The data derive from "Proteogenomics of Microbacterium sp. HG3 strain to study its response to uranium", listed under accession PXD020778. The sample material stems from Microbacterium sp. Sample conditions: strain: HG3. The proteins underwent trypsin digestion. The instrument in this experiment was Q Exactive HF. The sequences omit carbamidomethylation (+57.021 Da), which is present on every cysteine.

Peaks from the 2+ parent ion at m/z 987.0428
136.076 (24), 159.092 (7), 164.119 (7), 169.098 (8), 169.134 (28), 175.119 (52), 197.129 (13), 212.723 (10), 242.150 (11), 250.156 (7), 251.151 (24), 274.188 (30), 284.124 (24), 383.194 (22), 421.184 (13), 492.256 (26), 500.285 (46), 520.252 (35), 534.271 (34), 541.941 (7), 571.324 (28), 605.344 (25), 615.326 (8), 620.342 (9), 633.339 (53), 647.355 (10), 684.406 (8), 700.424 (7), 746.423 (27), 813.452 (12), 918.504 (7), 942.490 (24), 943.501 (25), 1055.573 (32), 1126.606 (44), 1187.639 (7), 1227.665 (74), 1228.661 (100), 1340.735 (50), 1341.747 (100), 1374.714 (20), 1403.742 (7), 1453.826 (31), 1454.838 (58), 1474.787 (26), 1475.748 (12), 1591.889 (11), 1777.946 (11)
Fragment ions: 175.119 = y1 +R, 274.188 = y2 +V, 500.285 = y4 +PE, 571.324 = y5 +A, 684.406 = y6 +L, 813.452 = y7 +E, 942.490 = y8 +E, 1055.573 = y9 +L, 1126.606 = y10 +A, 1227.665 = y11 +T, 1340.735 = y12 +I, 1453.826 = y13 +L, 197.129 = b2 +VP, 383.194 = b4 +AD, 520.252 = b5 +H, 633.339 = b6 +L, 746.423 = b7 +I, 918.504 = b9 +TA, 250.156 = b3-H2O, 615.326 = b6-H2O, 169.134 = a2, 492.256 = a5, 605.344 = a6, 169.098 = int. PA, 251.151 = int. HL, 284.124 = int. PAD, 421.184 = int. PADH, 534.271 = int. PADHL, 647.355 = int. PADHLI, 943.501 = y8 iso1, 1228.661 = y11 iso1
Peptide: VPADHLITALEELAPEVR, 99%
Modifications: none
Formula: C88H145N23O28
Precursor error: +4.1 ppm
Intensity explained: 73%
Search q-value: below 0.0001
Neutral mass: 1972.071 Da
Stretches of unproven order: V1-P2, A3-D4, P15-E16